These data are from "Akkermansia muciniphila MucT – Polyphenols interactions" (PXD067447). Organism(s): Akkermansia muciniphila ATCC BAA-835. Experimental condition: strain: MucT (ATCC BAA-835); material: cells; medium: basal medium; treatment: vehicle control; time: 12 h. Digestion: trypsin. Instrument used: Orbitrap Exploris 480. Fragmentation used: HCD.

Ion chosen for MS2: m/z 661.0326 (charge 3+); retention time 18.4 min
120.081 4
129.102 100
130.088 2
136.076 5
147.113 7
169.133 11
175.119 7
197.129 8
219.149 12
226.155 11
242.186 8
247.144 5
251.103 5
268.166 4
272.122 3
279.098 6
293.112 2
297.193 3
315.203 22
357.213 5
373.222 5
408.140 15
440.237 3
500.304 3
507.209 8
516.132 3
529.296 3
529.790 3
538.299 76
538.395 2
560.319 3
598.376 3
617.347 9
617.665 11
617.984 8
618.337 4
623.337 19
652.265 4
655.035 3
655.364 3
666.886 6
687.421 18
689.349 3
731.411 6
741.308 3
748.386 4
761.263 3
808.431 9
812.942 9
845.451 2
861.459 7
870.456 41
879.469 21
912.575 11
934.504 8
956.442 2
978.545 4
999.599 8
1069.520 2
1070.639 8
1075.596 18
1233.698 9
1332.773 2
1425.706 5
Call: IKDYEVYASPKPFKPAK
P(correct): 99%
Modifications: none; Calculated mass: 1980.0720 Da; Intensity explained: 57%; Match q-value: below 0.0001; From protein: Beta-galactosidase (Amuc_1686, B2UM60); Protein positions: 764-780
Peak identities: 120.081 is Imm-F, 129.102 is y1-H2O, 130.088 is y1-NH3, 136.076 is Imm-Y, 147.113 is y1, 242.186 is b2, 297.193 is y3-H2O, 315.203 is y3, 357.213 is b3, 373.222 is KPF internal, 408.140 is DYE internal, 500.304 is y9^2, 507.209 is DYEV internal, 617.347 is y11^2, 623.337 is y16^3, 655.035 is precursor-H2O^3, 655.364 is precursor-NH3^3, 666.886 is y12^2, 687.421 is y6, 731.411 is y13^2, 748.386 is b6, 812.942 is y14^2, 861.459 is y15-H2O^2, 870.456 is y15^2, 912.575 is y8, 934.504 is y16^2, 999.599 is y9, 1069.520 is b9, 1070.639 is y10, 1233.698 is y11, 1332.773 is y12